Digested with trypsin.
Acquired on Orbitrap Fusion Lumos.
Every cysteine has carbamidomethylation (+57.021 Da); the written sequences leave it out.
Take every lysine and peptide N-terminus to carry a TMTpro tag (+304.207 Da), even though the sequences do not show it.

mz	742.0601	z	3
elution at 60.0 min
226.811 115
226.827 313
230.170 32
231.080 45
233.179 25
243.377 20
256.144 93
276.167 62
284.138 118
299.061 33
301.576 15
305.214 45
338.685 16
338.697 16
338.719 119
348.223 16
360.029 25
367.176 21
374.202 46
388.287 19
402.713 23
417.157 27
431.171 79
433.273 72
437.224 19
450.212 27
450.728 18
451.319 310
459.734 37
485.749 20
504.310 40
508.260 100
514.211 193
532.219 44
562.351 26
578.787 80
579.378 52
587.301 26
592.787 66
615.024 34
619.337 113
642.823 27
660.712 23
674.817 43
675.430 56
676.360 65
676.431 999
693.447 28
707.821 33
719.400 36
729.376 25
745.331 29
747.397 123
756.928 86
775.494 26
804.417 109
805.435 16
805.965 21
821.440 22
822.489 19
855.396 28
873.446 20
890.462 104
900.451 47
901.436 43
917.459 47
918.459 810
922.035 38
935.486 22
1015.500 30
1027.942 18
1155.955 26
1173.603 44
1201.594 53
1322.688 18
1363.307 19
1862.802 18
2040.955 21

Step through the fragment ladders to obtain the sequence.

Converting the precursor at m/z 742.0601 (3+) to neutral mass gives 2223.158 Da.

y ladder from the C-terminus, baseline water + proton = 19.018:
y1 451.319: +432.301 = K(+304.21)
y2 579.378: +128.059 = Q
y3 676.431: +97.053 = P
y4 775.494: +99.063 = V
Last y ion to whole peptide (MH+): 1448.67 = a gap, not read here

The b series is read from the N-terminus and starts from a proton (1.007):
b1 433.273: +432.266 = Q with the terminal +304.21
b2 504.310: +71.037 = A
b3 619.337: +115.027 = D
b4 676.360: +57.023 = G
b5 747.397: +71.037 = A
b6 804.417: +57.020 = G
b7 918.459: +114.042 = N
b9 1201.594: +283.135 = tentatively P + W, order unknown

The complement of y 775.494 lies 248.09 from b 1201.594: tentatively M(+15.99) + T, order unknown

These singly charged ions give only part of the sequence: QADGAGN[283.135][248.09]VPQK.

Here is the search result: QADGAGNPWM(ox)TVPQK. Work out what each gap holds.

283.135 Da is PW, whose residues add up to 283.132.
248.09 Da is M(ox)T, whose residues add up to 248.083.
Calculated mass 2223.160 Da; observed 2223.158 Da.

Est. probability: 0.99
Assigned peaks:
  256.144 int. PW-CO
  284.138 int. PW
  305.214 tag ion
  338.719 y3++
  431.171 int. PWM(ox)
  433.273 b1+
  451.319 y1+
  504.310 b2+
  532.219 int. PWM(ox)T
  562.351 y2-NH3+
  579.378 y2+
  619.337 b3+
  676.360 b4+
  676.431 y3+
  719.400 a5+
  747.397 b5+
  775.494 y4+
  804.417 b6+
  890.462 a7+
  900.451 b7-H2O+
  901.436 b7-NH3+
  918.459 b7+
  1173.603 a9+
  1201.594 b9+